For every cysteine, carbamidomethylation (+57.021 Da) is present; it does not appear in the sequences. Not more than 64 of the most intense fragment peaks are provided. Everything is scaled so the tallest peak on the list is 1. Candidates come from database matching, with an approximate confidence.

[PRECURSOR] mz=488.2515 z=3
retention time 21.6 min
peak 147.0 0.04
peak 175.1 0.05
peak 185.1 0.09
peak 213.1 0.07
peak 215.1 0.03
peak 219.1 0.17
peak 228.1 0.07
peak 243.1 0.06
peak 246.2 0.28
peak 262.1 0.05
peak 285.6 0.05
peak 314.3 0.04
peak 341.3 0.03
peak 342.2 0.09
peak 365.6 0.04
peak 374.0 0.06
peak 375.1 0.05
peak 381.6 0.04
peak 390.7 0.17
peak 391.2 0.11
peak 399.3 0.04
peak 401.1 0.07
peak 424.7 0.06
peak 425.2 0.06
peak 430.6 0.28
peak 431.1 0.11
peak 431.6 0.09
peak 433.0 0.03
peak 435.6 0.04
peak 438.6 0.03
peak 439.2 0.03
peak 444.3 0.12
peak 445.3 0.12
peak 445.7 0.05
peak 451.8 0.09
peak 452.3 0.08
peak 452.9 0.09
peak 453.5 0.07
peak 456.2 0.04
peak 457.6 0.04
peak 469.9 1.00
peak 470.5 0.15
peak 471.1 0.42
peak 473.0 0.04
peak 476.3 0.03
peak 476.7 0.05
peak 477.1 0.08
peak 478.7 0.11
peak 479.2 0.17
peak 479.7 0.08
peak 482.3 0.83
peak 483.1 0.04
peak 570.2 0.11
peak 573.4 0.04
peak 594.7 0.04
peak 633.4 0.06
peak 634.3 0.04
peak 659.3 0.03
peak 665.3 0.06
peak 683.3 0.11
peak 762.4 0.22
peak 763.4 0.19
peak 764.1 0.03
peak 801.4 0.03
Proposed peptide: EQRPTAPLHDNGK (fairly high)
Mods: none
Precursor error: +0.2 ppm
Share of listed intensity explained: 26%
Backbone bonds with an ion: 6 of 12
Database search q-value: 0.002
Measured neutral mass: 1461.733 Da
Stretches of unproven order: Q2-P4, T5-L8, N11-G12
Peak assignments:
- 147.0: y1
- 342.2: y6++ or b6++
- 390.7: y7++ or b7++
- 433.0: y4
- 445.3: y12+++
- 476.7: y9++
- 482.3: prec-H2O+++
- 570.2: y5
- 573.4: b10++
- 683.3: y6 or b6
- 762.4: b7-H2O or y7-H2O

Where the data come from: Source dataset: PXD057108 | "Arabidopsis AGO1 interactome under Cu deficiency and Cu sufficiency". The sample was prepared from Arabidopsis thaliana. Sample conditions: strain: Col-0; material: seedlings; time: 12 days growth; extract: Strep-Tactin affinity purification of TST-AGO1 complexes. enzyme=trypsin. The spectra come from Orbitrap Fusion, and fragmentation was by CID. Fragment masses are of low resolution, good to about 0.5 m/z.